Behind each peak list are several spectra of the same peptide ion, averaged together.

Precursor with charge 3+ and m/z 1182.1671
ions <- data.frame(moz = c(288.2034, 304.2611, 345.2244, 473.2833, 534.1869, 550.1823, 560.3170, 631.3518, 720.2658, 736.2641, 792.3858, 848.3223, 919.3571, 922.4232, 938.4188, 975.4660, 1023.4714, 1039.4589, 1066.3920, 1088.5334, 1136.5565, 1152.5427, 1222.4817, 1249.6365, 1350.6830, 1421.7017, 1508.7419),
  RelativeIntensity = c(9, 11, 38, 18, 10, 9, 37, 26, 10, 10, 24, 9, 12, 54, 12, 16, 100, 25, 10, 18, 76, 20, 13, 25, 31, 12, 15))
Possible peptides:
1. GSMEEWQAM(ox)GVMN(deam)YEM(ox)ESATLLTMC(cam)ASQGLR	50%
2. GSMEEWQAM(ox)GVM(ox)N(deam)YEMESATLLTMC(cam)ASQGLR	40%
Same sequence; the site is what is uncertain.
From protein: Uridine phosphorylase (udp, P12758)
Position in protein: 182-212
Species: Escherichia coli
Marked peaks (best match): 288.2034 = y2; 345.2244 = y3; 473.2833 = y4; 534.1869 = b5; 560.3170 = y5; 631.3518 = y6; 720.2658 = b6; 848.3223 = b7; 919.3571 = b8; 922.4232 = y8; 1023.4714 = y9; 1066.3920 = b9; 1136.5565 = y10; 1222.4817 = b11; 1249.6365 = y11; 1350.6830 = y12; 1508.7419 = y14

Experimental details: The analysed material came from Escherichia coli. Ions fragmented via HCD.